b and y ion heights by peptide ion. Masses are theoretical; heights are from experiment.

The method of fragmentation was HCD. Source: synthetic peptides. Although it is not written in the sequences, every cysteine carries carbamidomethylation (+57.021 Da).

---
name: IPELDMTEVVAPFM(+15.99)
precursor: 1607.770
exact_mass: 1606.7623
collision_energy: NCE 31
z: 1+
mass_to_charge: [166.05,211.14,313.12,340.19,410.17,481.21,568.30,699.34,800.39,929.43,1028.50,1127.57]
intensity: [15,9,19,70,100,62,40,16,13,48,31,21]
label: ["y1","b2","y2","b3","y3","y4","b5","b6","b7","b8","b9","b10"]

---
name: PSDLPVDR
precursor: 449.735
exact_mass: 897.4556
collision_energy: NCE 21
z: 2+
mass_to_charge: [175.12,185.09,300.12,413.20,486.27,599.35,714.38,724.35,801.41]
intensity: [12,34,35,47,100,20,62,7,70]
label: ["y1","b2","b3","b4","y4","y5","y6","b7","y7"]

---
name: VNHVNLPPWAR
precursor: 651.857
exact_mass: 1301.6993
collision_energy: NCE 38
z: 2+
mass_to_charge: [175.12,214.12,351.18,450.25,529.28,529.29,545.30,564.29,626.34,739.42,853.47,952.54]
intensity: [66,7,78,9,13,13,9,8,99,24,100,53]
label: ["y1","b2","b3","b4","b9++","y4","y9++","b5","y5","y6","y7","y8"]

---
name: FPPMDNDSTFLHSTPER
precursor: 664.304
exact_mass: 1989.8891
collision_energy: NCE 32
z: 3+
mass_to_charge: [175.12,245.13,363.68,401.21,420.22,502.26,587.80,589.29,702.33,726.35,759.84,825.36,839.44,873.89,986.51,1087.55,1174.59]
intensity: [16,27,12,12,4,11,6,34,8,33,15,12,13,100,8,3,7]
label: ["y1","b2","y6++","y3","y7++","y4","y10++","y5","y12++","y6","y13++","y14++","y7","y15++","y8","y9","y10"]

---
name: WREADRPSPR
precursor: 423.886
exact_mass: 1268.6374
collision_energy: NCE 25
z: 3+
mass_to_charge: [175.12,228.63,272.17,306.68,343.19,359.20,399.71,407.70,456.26,464.24,472.23,499.74,543.27,548.27,658.29]
intensity: [7,12,5,100,5,5,30,87,70,26,7,23,2,3,41]
label: ["y1","y4++","y2","y5++","b2","y3","y7++","b6++","y4","y8++","b3","b8++","b4","b9++","b5"]

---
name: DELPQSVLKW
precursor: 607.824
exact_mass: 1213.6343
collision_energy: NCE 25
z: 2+
mass_to_charge: [205.10,245.08,333.19,358.16,380.72,429.25,446.28,455.21,485.79,505.78,545.34,583.27,632.38,670.30,760.44,769.37,857.49,882.46,970.57,1010.55]
intensity: [11,74,15,19,1,59,5,1,24,1,2,1,6,1,3,6,100,9,11,2]
label: ["y1","b2","y2","b3","y6++","y7++","y3","b4","y8++","b9++","y4","b5","y5","b6","y6","b7","y7","b8","y8","b9"]

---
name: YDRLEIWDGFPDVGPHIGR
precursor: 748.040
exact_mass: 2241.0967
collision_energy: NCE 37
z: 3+
mass_to_charge: [175.12,232.14,241.65,279.10,290.17,318.68,339.17,345.22,368.22,425.73,435.20,474.26,482.28,488.75,546.26,547.79,548.28,574.77,579.34,636.36,677.33,735.43,790.41,850.45,947.51,976.49,1091.52,1094.57,1148.54,1151.60,1266.62,1295.61,1507.69]
intensity: [14,21,10,2,14,18,2,21,25,6,8,36,14,2,2,2,5,7,41,74,44,72,37,33,100,8,47,3,57,8,4,13,6]
label: ["y1","y2","y4++","b2","y5++","y6++","b5++","y3","y7++","y8++","b3","y9++","y4","b7++","b8++","y10++","b4","b9++","y5","y6","b5","y7","b6","y8","y9","b7","b8","y10","b9","y11","y12","b10","b12"]